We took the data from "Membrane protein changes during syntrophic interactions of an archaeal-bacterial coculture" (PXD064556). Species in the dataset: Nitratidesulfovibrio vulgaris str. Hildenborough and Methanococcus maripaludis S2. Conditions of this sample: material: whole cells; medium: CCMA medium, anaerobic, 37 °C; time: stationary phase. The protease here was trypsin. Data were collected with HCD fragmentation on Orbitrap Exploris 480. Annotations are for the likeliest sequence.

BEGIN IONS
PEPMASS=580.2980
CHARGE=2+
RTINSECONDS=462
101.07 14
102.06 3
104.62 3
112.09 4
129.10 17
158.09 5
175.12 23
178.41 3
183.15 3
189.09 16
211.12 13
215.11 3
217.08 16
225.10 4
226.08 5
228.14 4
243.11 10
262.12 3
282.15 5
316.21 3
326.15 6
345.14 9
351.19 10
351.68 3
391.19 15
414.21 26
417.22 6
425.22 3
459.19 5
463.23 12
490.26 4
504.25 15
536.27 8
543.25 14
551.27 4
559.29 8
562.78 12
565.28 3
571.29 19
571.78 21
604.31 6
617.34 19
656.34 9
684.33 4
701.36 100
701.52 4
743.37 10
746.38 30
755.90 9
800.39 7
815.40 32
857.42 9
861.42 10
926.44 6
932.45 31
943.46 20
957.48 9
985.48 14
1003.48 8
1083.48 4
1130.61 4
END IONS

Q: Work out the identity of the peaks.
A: y1+ 175.12 | y4+ 417.22 | y5+ 504.25 | y6+ 617.34 | y7+ 746.38 | y8+ 861.42 | y9+ 932.45 | b2+ 228.14 | b4+ 414.21 | b5+ 543.25 | b6+ 656.34 | b7+ 743.37 | b8+ 800.39 | b9+ 857.42 | b10+ 985.48 | y1-NH3+ 158.09 | y10-NH3++ 536.27 | b2-NH3+ 211.12 | b3-NH3+ 282.15 | a10+ 957.48 | parent-H2O++ 571.29 | parent-NH3++ 571.78 | internal-GGQ 243.11 | immonium Q 101.07 | immonium E 102.06 | immonium R-NH3 112.09

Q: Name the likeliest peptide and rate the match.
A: {"ARADELSGGQR": "almost certain"}
Probably co-isolated: SEQNPNVSER (2+, m/z 580.27): b2+ 217.08 | b3+ 345.14 | y3+ 391.19 | b4+ 459.19 | y4+ 490.26 | y5+ 604.31 | y6+ 701.36 | y7+ 815.40 | y8+ 943.46